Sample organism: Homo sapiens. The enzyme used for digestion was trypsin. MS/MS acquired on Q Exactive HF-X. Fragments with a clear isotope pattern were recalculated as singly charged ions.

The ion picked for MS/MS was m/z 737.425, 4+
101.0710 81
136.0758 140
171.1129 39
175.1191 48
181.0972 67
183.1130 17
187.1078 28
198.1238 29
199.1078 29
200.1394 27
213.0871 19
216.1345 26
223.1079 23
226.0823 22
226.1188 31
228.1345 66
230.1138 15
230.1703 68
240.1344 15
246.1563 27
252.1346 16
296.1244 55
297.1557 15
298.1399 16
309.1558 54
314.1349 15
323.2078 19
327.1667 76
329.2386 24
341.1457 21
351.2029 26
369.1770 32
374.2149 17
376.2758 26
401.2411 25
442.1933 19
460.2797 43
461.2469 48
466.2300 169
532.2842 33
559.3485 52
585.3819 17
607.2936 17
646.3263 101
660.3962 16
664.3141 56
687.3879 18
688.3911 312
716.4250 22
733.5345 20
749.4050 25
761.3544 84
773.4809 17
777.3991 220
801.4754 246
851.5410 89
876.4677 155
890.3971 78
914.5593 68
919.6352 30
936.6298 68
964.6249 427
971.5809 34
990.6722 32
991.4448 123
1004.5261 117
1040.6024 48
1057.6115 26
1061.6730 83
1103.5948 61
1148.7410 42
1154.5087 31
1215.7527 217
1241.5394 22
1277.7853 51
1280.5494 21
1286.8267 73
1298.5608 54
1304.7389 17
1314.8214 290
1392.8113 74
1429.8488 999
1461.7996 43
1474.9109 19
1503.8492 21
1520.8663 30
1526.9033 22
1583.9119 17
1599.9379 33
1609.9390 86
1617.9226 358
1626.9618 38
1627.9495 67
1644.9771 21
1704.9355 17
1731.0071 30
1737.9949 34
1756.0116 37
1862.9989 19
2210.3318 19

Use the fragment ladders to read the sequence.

The uncharged mass of the precursor at m/z 737.425 (4+) is 2945.671 Da.

The y ladder begins at 19.018 (water plus a proton) and is read from the C-terminus:
y1 376.2758: +357.2580 = K(+229.16)
y2 733.5345: +357.2587 = K(+229.16)
y4 919.6352: +186.1007 = maybe S + V; order not shown
y5 990.6722: +71.0370 = A
y7 1148.7410: +158.0688 = maybe A + S, or G + T; order not shown
y8 1277.7853: +129.0443 = E
y9 1392.8113: +115.0260 = D
y10 1520.8663: +128.0550 = Q
y11 1617.9226: +97.0563 = P
y12 1731.0071: +113.0845 = L/I
Subtracting the last y ion from MH+: 1215.67 = a gap of unknown composition

b fragments, read from the N-terminus, starting with one proton (1.007):
b(n) 607.2936: +606.2863 = a gap of unknown composition
b(n) 664.3141: +57.0205 = G
b(n) 777.3991: +113.0850 = L/I
b(n) 876.4677: +99.0686 = V
b(n) 1004.5261: +128.0584 = Q
b(n) 1103.5948: +99.0687 = V

Given the precursor mass, the b ion at 1103.5948 and the y ion at 1731.0071 break bonds that are 113.08 apart: L/I

Putting the steps together: (606.2863 Da)GLVQVLLPQDE(158.0688 Da)A(186.1007 Da)K[+229.1629]K[+229.1629]. This is not a full sequence. L = Leu or Ile.

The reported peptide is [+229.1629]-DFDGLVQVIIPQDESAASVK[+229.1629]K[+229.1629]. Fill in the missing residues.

606.2863: [+229.1629]-DFD, 606.285 by calculation
158.0688: SA, 158.069 by calculation
186.1007: SV, 186.100 by calculation
The whole peptide comes to 2945.668 Da, against 2945.671 measured.

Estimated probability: 99%
Peak annotations: 1617.9226 y11; 688.3911 y9-NH3++; 777.3991 b5; 876.4677 b6; 1004.5261 b7; 101.0710 immonium Q; 1392.8113 y9; 230.1703 intact tag; 1103.5948 b8; 664.3141 b4; 1277.7853 y8; 1148.7410 y7; 990.6722 y5; 1731.0071 y12; 919.6352 y4; 1520.8663 y10; 376.2758 y1; 749.4050 a5; 1503.8492 y10-NH3; 341.1457 PQD internal; 733.5345 y2; 607.2936 b3; 230.1138 SAA internal